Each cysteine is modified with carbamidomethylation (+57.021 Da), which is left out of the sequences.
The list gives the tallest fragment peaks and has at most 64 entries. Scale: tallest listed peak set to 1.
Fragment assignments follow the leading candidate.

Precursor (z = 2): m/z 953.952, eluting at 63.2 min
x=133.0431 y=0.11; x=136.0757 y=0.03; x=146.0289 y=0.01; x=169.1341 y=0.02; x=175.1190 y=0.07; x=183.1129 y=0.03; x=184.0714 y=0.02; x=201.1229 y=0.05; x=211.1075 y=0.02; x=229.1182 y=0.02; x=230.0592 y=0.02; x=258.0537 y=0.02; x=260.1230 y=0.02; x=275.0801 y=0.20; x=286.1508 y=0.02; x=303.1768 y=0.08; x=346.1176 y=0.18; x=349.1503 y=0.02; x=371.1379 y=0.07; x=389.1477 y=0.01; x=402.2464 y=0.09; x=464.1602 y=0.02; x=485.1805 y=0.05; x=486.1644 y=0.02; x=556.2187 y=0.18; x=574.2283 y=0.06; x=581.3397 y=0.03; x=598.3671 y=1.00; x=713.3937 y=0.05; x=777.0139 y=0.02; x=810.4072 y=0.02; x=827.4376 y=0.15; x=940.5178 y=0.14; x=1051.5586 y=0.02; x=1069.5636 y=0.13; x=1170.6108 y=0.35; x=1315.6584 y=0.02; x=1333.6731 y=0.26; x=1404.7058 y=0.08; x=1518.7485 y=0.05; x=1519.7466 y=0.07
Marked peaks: 133.0431 -> immonium C(cam), 136.0757 -> immonium Y, 175.1190 -> y1, 201.1229 -> a2, 211.1075 -> b2-H2O, 229.1182 -> b2, 275.0801 -> int(CN), 286.1508 -> y2-NH3, 303.1768 -> y2, 346.1176 -> int(CNA), 349.1503 -> int(NAY), 371.1379 -> b3-H2O, 389.1477 -> b3, 402.2464 -> y3, 485.1805 -> b4-H2O, 486.1644 -> b4-NH3, 556.2187 -> b5-H2O, 574.2283 -> b5, 581.3397 -> y5-NH3, 598.3671 -> y5, 713.3937 -> y6, 810.4072 -> y7-NH3, 827.4376 -> y7, 940.5178 -> y8, 1051.5586 -> y9-H2O, 1069.5636 -> y9, 1170.6108 -> y10, 1315.6584 -> y11-H2O, 1333.6731 -> y11, 1404.7058 -> y12, 1518.7485 -> y13, 1519.7466 -> y13 isotope
Potential peptides:
  EVCNAYTELNDPVVQR	99%
PTMs: only the fixed ones
Molecular formula: C80H127N23O29S
Share of listed intensity explained: 96%
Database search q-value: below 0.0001
Residues whose order the peaks leave open: E1-V2, P12-V13

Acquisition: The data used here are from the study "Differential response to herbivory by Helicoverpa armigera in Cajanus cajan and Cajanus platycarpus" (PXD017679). The sample was sourced from Cajanus cajan. Sample conditions: material: leaf. Cleaved with trypsin. The instrument in this experiment was Q Exactive HF.